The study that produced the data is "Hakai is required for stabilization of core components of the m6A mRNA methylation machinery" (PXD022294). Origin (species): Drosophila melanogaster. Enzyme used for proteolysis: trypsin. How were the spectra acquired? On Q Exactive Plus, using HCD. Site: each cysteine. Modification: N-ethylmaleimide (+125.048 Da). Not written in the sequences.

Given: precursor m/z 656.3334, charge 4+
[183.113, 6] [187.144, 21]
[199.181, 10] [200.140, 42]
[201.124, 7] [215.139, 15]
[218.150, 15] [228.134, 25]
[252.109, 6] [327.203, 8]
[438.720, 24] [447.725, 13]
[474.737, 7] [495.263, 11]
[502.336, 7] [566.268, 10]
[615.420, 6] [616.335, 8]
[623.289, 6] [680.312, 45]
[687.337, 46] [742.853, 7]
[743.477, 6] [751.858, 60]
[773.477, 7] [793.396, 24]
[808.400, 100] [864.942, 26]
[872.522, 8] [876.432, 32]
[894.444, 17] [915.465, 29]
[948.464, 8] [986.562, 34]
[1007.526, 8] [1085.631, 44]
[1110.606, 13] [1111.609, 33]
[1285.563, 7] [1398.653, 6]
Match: NHGSGLGGITIIEGNDDERENLIAK
Probability correct: 0.90
Monoisotopic mass: 2621.3045 Da; Mass error: -0.0 ppm; Source protein: RE59932p (Dmel\CG12121, Q9W366); Residues: 706-730; Observed mass: 2621.304 Da
Fragment ions: 218.150 y2+, 687.337 y12++, 751.858 y13++, 808.400 y14++, 864.942 y15++, 915.465 y16++, 252.109 b2+, 566.268 b6+, 623.289 b7+, 680.312 b8+, 793.396 b9+, 894.444 b10+, 447.725 b10++, 1007.526 b11+, 200.140 y2-H2O+, 201.124 y2-NH3+, 742.853 y13-H2O++, 876.432 b10-H2O+, 438.720 b10-H2O++, 495.263 b11-H2O++, 187.144 internal IT-CO, 215.139 internal IT
Probably mixed in: NIVNEQILLTR, 2+, precursor 656.88. Ions: 228.134 b2+, 327.203 b3+, 502.336 y4+, 615.420 y5+, 743.477 y6+, 872.522 y7+, 986.562 y8+, 1085.631 y9+